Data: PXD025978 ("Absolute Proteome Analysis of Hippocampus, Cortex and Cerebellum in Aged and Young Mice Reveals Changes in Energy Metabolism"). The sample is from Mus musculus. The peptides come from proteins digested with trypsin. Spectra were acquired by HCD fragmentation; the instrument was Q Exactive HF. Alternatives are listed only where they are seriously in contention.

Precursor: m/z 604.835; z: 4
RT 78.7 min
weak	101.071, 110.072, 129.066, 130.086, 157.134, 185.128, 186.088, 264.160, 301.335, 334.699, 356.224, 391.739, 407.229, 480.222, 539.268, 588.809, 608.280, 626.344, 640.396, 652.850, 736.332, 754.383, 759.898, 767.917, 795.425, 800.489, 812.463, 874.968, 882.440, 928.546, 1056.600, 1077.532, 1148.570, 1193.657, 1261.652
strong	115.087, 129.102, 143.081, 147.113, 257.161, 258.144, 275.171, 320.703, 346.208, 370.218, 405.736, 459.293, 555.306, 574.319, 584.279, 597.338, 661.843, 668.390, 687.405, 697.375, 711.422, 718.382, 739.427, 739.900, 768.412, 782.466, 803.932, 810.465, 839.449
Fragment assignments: immonium Q at 101.07; immonium H at 110.07; internal-AA-CO at 115.09; internal-AG at 129.07; y1-H2O at 129.10; y1-NH3 at 130.09; internal-AA at 143.08; y1 at 147.11; internal-LA-CO at 157.13; internal-LA at 185.13; internal-AGG at 186.09; y2-H2O at 257.16; y2-NH3 at 258.14; y2 at 275.17; b6²⁺ at 334.70; y3 at 346.21; b7²⁺ at 370.22; y7-H2O²⁺ at 391.74; b8²⁺ at 405.74; y4 at 459.29; b5 at 555.31; y5 at 574.32; y10²⁺ at 597.34; a6 at 640.40; y11-H2O²⁺ at 652.85; b6 at 668.39; y6 at 687.41; b7 at 739.43; y13²⁺ at 739.90; y14-NH3²⁺ at 759.90; y14²⁺ at 768.41; a8 at 782.47; y7 at 800.49; y15²⁺ at 803.93; b8 at 810.47; y16²⁺ at 839.45; y17²⁺ at 874.97; y8 at 928.55; y9 at 1056.60; y10 at 1193.66
Suggested sequence: APRMVLAAAGGVEHQQLLDLAQK (prob. 99%)
Modifications: none
Monoisotopic mass: 2415.3056 Da
Intensity explained: 75%
Bonds covered: 16 of 22
Protein: Cytochrome b-c1 complex subunit 1, mitochondrial (Uqcrc1, Q9CZ13)
Position in protein: 226-248
Order not fixed by the main ion series: A1-V5, G11-E13
Probable second peptide in the scan: RPSENLGQVLFGERIEPSPYK, charge 4, m/z 604.82; its peaks: y3 at 407.23; b5 at 584.28; b7 at 754.38; b8 at 882.44